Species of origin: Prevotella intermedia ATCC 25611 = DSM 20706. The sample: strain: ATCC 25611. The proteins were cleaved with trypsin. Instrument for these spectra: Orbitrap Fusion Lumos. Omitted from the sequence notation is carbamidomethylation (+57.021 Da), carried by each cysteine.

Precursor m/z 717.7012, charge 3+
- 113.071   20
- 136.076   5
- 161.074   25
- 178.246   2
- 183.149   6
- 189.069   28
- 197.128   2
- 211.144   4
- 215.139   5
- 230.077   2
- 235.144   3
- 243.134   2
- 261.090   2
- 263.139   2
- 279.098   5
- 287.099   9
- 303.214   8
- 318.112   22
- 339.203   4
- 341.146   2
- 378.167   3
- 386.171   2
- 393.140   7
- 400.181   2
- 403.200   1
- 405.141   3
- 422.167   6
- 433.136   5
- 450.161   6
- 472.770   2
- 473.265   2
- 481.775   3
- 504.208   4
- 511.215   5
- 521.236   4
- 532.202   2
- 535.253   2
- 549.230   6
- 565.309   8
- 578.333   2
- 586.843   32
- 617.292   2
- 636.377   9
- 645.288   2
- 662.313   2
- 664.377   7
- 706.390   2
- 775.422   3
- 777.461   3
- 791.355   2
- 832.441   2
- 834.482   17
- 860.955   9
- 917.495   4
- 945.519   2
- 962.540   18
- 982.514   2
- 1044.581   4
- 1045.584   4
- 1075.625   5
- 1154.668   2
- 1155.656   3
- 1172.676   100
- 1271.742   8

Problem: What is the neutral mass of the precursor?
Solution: In daltons, 2150.082, from (m/z − 1.00728) × 3.

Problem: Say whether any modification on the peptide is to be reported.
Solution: No, nothing to report.

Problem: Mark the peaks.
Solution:
303.214,y2+
565.309,y4+
664.377,y5+
777.461,y6+
834.482,y7+
962.540,y8+
481.775,y8++
1075.625,y9+
1172.676,y10+
586.843,y10++
1271.742,y11+
636.377,y11++
775.422,y13++
832.441,y14++
860.955,y15++
917.495,y16++
189.069,b2+
318.112,b3+
945.519,y8-NH3+
472.770,y8-H2O++
473.265,y8-NH3++
1154.668,y10-H2O+
1155.656,y10-NH3+
578.333,y10-NH3++
161.074,a2+
183.149,int PI-CO
197.128,int VP
211.144,int PI
215.139,int EL-CO
230.077,int ND
235.144,int YV-CO
243.134,int EL
261.090,int ME
263.139,int YV
279.098,int DY
287.099,int GND
339.203,int PIQ
378.167,int DYV
393.140,int NDY
400.181,int LGND
450.161,int GNDY
136.076,Imm-Y

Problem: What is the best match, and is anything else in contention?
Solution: GMELGNDYVPIQGLVFDRK
How sure: very high

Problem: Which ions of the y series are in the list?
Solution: y2, y4, y5, y6, y7, y8, y9, y10, y11, y13, y14, y15 and y16.